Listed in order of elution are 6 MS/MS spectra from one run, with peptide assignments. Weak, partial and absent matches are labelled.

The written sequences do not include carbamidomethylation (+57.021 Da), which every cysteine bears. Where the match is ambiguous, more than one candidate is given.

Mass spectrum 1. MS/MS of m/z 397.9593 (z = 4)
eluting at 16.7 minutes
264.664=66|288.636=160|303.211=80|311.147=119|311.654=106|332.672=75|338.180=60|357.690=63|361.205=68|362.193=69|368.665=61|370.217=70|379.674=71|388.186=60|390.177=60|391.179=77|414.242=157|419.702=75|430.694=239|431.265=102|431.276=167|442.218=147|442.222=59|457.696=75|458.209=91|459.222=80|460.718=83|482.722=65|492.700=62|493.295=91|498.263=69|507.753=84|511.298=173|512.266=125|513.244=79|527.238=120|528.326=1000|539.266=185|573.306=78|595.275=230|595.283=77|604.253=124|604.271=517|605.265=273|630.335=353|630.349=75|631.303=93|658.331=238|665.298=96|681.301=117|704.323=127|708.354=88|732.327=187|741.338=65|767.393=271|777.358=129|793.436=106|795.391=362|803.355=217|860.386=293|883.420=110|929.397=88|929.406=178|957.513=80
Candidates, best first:
1) M(ox)RYHQAGSIPQKR at M+1 | leaning, 80%
Neutral mass: 1587.808 Da (M+1 peak)
Interpreted peaks: [(264.664, "y4^2"), (303.211, "y2"), (414.242, "y3-NH3"), (430.694, "b7^2"), (431.276, "y3"), (511.298, "y4-NH3"), (528.326, "y4"), (604.271, "b4"), (732.327, "b5"), (803.355, "b6"), (860.386, "b7"), (883.420, "b8-CH4SO"), (929.406, "b8-H2O")]

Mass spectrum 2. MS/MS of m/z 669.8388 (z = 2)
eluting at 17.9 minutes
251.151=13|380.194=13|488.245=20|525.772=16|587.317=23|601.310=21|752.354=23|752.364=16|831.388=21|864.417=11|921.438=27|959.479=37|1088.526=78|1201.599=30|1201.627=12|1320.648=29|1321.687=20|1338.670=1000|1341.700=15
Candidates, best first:
1) YLPGGDVEYIGR | tentative, 55%
Neutral mass: 1337.663 Da
Interpreted peaks: [(488.245, "b5"), (831.388, "b8"), (1338.670, "parent")]

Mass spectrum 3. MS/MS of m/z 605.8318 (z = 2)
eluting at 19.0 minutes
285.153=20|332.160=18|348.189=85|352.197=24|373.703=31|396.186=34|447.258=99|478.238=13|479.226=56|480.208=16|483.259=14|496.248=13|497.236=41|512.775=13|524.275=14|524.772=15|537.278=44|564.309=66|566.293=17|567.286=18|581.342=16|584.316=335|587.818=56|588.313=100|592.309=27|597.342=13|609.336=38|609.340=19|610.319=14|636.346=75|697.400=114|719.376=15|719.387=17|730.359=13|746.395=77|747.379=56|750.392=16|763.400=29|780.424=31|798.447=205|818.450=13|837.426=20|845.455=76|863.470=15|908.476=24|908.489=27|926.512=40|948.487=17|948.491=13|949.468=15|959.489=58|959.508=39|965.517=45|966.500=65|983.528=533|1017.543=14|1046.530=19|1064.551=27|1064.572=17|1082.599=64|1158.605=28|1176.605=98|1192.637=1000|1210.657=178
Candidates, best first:
1) QVGQTIHVNSK | confident, 99%
Calculated mass: 1209.6466 Da; Error: +2.0 ppm; Share of listed intensity explained: 52%; Backbone bonds with an ion: 9 of 10; Protein: Uncharacterized protein (D1632_12220, A0A3M7L6N7); Neutral mass: 1209.649 Da
Interpreted peaks: [(285.153, "b3"), (348.189, "y3"), (352.197, "internal TIH"), (373.703, "b7-H2O^2"), (396.186, "b4-NH3"), (447.258, "y4"), (483.259, "y9-H2O^2"), (496.248, "b5-H2O"), (497.236, "b5-NH3"), (567.286, "y5-NH3"), (584.316, "y5"), (609.336, "b6-H2O"), (610.319, "b6-NH3"), (697.400, "y6"), (746.395, "b7-H2O"), (747.379, "b7-NH3"), (798.447, "y7"), (863.470, "b8"), (908.489, "y8-H2O"), (926.512, "y8"), (959.508, "b9-H2O"), (965.517, "y9-H2O"), (966.500, "y9-NH3"), (983.528, "y9"), (1046.530, "b10-H2O"), (1064.551, "b10"), (1082.599, "y10"), (1210.657, "parent")]

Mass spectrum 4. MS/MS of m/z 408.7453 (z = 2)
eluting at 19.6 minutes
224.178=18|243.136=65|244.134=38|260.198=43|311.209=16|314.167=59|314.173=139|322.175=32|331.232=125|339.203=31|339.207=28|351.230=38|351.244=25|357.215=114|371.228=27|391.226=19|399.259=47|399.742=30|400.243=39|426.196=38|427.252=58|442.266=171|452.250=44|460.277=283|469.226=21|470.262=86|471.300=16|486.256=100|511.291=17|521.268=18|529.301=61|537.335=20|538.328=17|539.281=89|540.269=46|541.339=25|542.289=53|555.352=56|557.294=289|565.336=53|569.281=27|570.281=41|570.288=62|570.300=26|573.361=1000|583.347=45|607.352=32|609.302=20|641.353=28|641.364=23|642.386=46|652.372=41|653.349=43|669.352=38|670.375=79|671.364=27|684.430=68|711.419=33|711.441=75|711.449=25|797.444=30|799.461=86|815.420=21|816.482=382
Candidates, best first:
1) DKLEAIK | confident, 99%
Calculated mass: 815.4753 Da; Error: +1.0 ppm; Share of listed intensity explained: 71%; Backbone bonds with an ion: 6 of 6; Neutral mass: 815.476 Da
Interpreted peaks: [(243.136, "internal LE"), (244.134, "b2"), (260.198, "y2"), (314.173, "internal LEA"), (331.232, "y3"), (339.203, "b3-H2O"), (351.230, "y6^2"), (357.215, "b3"), (371.228, "internal KLE"), (399.742, "parent-H2O^2"), (442.266, "y4-H2O"), (460.277, "y4"), (469.226, "b4-NH3"), (486.256, "b4"), (529.301, "a5"), (539.281, "b5-H2O"), (540.269, "b5-NH3"), (555.352, "y5-H2O"), (557.294, "b5"), (573.361, "y5"), (642.386, "a6"), (652.372, "b6-H2O"), (653.349, "b6-NH3"), (670.375, "b6"), (684.430, "y6-NH3"), (816.482, "parent")]

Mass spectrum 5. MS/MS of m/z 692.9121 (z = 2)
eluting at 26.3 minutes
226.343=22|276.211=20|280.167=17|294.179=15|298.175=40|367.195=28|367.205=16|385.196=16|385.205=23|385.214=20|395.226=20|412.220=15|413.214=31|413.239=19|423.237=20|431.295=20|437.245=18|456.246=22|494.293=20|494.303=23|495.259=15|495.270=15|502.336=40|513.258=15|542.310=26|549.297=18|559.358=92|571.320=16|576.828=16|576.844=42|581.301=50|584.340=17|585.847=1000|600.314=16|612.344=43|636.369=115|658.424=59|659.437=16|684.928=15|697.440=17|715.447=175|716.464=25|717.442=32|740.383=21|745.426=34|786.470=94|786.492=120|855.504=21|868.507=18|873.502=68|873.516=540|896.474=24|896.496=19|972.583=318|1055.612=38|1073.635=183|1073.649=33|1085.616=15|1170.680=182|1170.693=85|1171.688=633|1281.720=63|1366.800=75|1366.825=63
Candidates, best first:
1) LTPTVSAGVGAGVKK | confident, 99%
Calculated mass: 1383.8086 Da; Error: +0.8 ppm; Share of listed intensity explained: 63%; Backbone bonds with an ion: 11 of 14; Neutral mass: 1383.810 Da
Interpreted peaks: [(280.167, "internal PTV-H2O"), (294.179, "b3-H2O"), (298.175, "internal PTV"), (395.226, "b4-H2O"), (413.239, "b4"), (431.295, "y4"), (456.246, "internal PTVSA"), (494.293, "b5-H2O"), (502.336, "y5"), (559.358, "y6"), (576.844, "y13-H2O^2"), (585.847, "y13^2"), (636.369, "y14^2"), (658.424, "y7"), (715.447, "y8"), (786.492, "y9"), (855.504, "y10-H2O"), (873.516, "y10"), (972.583, "y11"), (1055.612, "y12-H2O"), (1073.635, "y12"), (1170.680, "y13")]

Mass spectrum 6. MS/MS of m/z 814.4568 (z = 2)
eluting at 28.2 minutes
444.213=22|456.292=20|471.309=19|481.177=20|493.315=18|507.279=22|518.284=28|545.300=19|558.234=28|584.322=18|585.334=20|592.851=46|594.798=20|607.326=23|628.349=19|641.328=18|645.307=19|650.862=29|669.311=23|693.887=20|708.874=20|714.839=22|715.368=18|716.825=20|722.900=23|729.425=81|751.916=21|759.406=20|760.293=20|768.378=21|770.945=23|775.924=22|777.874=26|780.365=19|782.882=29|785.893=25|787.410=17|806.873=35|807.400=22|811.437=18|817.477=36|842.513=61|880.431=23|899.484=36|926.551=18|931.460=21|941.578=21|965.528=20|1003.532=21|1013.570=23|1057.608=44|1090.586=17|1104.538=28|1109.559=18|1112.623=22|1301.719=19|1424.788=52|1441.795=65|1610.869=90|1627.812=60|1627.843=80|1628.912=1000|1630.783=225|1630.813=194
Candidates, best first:
1) SVQEKDVLLVNQQK | fairly confident, 90%
Calculated mass: 1626.8941 Da; Error: +3.0 ppm; Share of listed intensity explained: 14%; Backbone bonds with an ion: 6 of 13; Neutral mass: 1626.899 Da
Interpreted peaks: [(444.213, "b4"), (592.851, "y10^2"), (669.311, "b6-H2O"), (729.425, "y6"), (768.378, "b7-H2O"), (770.945, "y13^2"), (842.513, "y7"), (899.484, "b8"), (941.578, "y8"), (1424.788, "y12-NH3"), (1441.795, "y12")]

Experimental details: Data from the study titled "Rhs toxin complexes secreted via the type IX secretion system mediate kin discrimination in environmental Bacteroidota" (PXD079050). Sample organism: Chryseobacterium nematophagum. Conditions of this sample: material: culture supernatant (secreted proteins); genotype: wild type; time: overnight culture; extract: TCA precipitation. enzyme=trypsin. Acquisition instrument: timsTOF HT.